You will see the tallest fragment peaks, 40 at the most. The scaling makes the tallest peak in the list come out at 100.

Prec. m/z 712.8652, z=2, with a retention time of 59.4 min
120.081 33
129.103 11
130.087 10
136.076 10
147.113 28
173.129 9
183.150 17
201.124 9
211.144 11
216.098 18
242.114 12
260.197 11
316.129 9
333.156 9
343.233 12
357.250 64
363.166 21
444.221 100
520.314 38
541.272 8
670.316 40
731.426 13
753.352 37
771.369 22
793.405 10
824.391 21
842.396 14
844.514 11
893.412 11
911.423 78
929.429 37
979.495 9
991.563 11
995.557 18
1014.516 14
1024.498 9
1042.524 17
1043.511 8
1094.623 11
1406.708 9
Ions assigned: 147.113 y1 +K, 343.233 y3 +PV, 793.405 y7, 979.495 y8 +W, 333.156 b3 +QGF, 129.103 y1-H2O, 130.087 y1-NH3, 316.129 b3-NH3, 120.081 immonium F, 136.076 immonium Y
Putative IDs:
#1 QGFLWEAYSPVK (90%)
Modifications: none
Theoretical neutral mass: 1423.7136 Da
Precursor error: +1.6 ppm
Intensity explained: 17%
Backbone bonds with an ion: 5 of 11
Order not fixed by the main ion series: Q1-F3, E6-S9, P10-V11
Likely interfering peptide: RTADPETASLVTNFIYPLK (3+), giving 260.197 y2, 357.250 y3, 444.221 b4, 520.314 y4, 541.272 b5, 670.316 b6, 771.369 b7, 842.396 b8, 929.429 b9, 995.557 y8, 1042.524 b10, 1094.623 y9

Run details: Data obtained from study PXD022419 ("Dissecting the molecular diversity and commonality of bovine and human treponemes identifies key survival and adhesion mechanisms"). Sample details: organism: Treponema pedis; material: cell pellet. The peptides come from proteins digested with trypsin. Instrument of acquisition: Q Exactive.